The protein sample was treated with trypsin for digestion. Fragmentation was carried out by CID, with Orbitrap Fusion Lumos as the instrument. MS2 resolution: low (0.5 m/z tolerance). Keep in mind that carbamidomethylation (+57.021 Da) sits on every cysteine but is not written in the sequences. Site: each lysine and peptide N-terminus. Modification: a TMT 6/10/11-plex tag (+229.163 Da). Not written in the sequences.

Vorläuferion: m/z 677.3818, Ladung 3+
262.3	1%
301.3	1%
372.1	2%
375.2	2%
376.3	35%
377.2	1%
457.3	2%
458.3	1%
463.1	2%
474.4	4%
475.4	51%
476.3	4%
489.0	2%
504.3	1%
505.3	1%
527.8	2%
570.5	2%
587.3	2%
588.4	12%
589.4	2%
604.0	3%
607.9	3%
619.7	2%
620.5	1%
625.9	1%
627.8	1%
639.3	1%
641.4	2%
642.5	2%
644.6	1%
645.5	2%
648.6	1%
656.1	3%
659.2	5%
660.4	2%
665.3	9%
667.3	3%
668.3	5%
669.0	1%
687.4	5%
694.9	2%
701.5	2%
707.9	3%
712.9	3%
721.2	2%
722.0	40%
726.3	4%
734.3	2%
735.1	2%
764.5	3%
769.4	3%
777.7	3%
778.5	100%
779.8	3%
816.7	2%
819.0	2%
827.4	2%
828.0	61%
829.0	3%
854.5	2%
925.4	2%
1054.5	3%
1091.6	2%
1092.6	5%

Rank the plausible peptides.
AAGPSLQAECDLIVK (high, 99%)

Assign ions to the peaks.
y1 = 376.3, y1 M+1 = 377.2, y2-H2O = 457.3, y2 = 475.4, y2 M+1 = 476.3, b9^2 = 527.8, y3 = 588.4, y3 M+1 = 589.4, b10^2 = 607.9, b11^2 = 665.3, y4 = 701.5, b12-H2O^2 = 712.9, b12^2 = 722.0, b6 = 726.3, b13-H2O^2 = 769.4, b13^2 = 778.5, b14^2 = 828.0, b7 = 854.5, b8 = 925.4, b9 = 1054.5

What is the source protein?
Poly [ADP-ribose] polymerase (Parp14, F1LZ05), residues 831 to 845.

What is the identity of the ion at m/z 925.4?
The peak at m/z 925.4 is b8: the first 8 residues (AAGPSLQA), charge 1+.

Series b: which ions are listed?
b6, b7, b8, b9, b10, b11, b12, b13 and b14.

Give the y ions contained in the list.
y1, y2, y3 and y4.